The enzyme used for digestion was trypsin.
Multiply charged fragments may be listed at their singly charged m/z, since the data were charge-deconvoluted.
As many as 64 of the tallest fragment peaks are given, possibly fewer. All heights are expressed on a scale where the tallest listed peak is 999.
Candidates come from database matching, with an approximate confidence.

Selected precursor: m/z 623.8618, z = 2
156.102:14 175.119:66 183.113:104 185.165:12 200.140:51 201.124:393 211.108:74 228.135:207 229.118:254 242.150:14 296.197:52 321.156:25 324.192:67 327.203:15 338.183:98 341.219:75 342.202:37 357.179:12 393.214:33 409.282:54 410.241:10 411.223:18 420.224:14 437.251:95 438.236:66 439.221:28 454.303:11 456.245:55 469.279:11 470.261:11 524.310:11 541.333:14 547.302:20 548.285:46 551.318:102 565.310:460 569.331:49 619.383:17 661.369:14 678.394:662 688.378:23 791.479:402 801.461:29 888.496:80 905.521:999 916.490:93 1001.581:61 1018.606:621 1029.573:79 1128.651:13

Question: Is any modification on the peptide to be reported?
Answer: None.

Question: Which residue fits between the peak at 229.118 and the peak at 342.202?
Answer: Taking the difference yields 113.084, in agreement with leucine or isoleucine (L/I), residue mass 113.084.

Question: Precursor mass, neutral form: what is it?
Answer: It is 1245.709 Da, since (m/z − 1.00728) × 2 gives that value.

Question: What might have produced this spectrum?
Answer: EVINLIQVYR - 99%

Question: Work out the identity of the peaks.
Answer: 905.52 = y7, 678.39 = y5, 1018.61 = y8, 565.31 = y4, 791.48 = y6, 201.12 = a2, 229.12 = b2, 228.14 = int(IN), 551.32 = b5-H2O, 338.18 = y2, 437.25 = y3, 888.50 = y7-NH3, 341.22 = int(INL), 211.11 = b2-H2O, 324.19 = b3-H2O, 175.12 = y1, 438.24 = b4-H2O, 1001.58 = y8-NH3, 456.25 = b4, 200.14 = int(IN-CO), 569.33 = b5, 548.29 = y4-NH3, 342.20 = b3, 439.22 = b4-NH3, 321.16 = y2-NH3, 547.30 = y4-H2O, 327.20 = int(VIN), 242.15 = int(IQ), 661.37 = y5-NH3, 420.22 = y3-NH3, 541.33 = a5, 454.30 = int(INLI), 469.28 = int(NLIQ)

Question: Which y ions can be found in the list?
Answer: y1, y2, y3, y4, y5, y6, y7 and y8.